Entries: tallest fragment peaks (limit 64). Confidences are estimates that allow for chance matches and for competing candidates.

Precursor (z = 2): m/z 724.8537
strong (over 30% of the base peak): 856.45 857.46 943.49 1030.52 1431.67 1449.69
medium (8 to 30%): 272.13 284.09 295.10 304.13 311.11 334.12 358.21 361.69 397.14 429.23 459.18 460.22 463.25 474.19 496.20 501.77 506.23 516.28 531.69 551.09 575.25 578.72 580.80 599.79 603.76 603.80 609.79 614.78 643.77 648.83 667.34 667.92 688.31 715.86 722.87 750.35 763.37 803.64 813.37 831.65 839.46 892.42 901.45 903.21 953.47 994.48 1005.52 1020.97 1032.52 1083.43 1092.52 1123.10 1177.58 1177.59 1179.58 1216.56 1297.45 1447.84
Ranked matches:
  GN[Deamidated]VFSSPTAAGTPNK (high, 85%)
Chemical formula: C62H97N17O23
Error: -1.0 ppm
Explained intensity: 27%
Bond coverage: 6 of 14
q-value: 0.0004
Protein: Caldesmon (CALD1, Q05682)
Residues: 719-733
Taxon: Homo sapiens
Observed mass: 1447.693 Da
Interpreted peaks: 943.49: y10, 1030.52: y11, 856.45: y9, 580.80: y12-NH3²⁺, 1177.58: y12, 516.28: y5, 506.23: b5, 358.21: y3, 715.86: prec-H2O²⁺, 575.25: b6-H2O, 272.13: b3, 463.25: y10-H2O²⁺

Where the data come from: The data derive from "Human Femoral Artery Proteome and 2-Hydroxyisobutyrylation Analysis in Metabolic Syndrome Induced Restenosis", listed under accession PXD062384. This sample is of Homo sapiens origin. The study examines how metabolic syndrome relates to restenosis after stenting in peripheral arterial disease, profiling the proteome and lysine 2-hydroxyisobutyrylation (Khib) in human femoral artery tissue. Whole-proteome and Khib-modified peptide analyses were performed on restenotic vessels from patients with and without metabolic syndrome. The sample was digested using trypsin. Recorded on timsTOF Pro. Fragment m/z values are singly charged equivalents where a charge could be assigned, and as recorded otherwise.